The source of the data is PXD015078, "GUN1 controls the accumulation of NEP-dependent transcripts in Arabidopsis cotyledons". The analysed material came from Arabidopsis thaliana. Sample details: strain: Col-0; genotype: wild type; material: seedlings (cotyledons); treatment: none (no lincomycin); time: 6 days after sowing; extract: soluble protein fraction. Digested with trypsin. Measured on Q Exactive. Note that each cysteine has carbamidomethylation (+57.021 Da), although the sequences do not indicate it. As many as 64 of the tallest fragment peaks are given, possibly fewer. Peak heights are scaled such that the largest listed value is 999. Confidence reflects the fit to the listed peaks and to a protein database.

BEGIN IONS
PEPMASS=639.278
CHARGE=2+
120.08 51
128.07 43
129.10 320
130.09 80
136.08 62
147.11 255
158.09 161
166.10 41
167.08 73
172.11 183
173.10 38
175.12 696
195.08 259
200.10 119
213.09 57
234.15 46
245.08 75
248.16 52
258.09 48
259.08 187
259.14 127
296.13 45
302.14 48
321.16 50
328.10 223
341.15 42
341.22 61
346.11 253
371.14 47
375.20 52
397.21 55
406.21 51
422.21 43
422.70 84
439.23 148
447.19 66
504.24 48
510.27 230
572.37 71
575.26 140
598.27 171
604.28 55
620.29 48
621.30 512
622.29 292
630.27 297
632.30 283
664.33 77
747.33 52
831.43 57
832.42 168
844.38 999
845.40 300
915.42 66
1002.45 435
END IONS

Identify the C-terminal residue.
Arginine, symbol R.

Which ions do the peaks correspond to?
175.12  y(1)
375.20  y(3)
504.24  y(4)
632.30  y(5)
747.33  y(6)
844.38  y(7)
422.70  y(7)++
915.42  y(8)
1002.45  y(9)
575.26  y(10)++
158.09  y(1)-NH3
258.09  b(2)-H2O
259.08  b(2)-NH3
346.11  b(3)-NH3
630.27  p-H2O++
213.09  internal-PD
341.15  internal-PDQ

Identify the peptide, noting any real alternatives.
QM[Oxidation]SAPDQEAER
Confidence: confident, 99%

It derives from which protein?
Eukaryotic translation initiation factor isoform 4G-1 (EIF(ISO)4G1, Q93ZT6), residues 320 to 330 (other genes whose proteins hold it: 1).

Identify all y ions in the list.
y1, y3, y4, y5, y6, y7, y8, y9 and y10.

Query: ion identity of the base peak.
m/z 844.38, ion y(7), the last 7 residues (PDQEAER), charge 1+.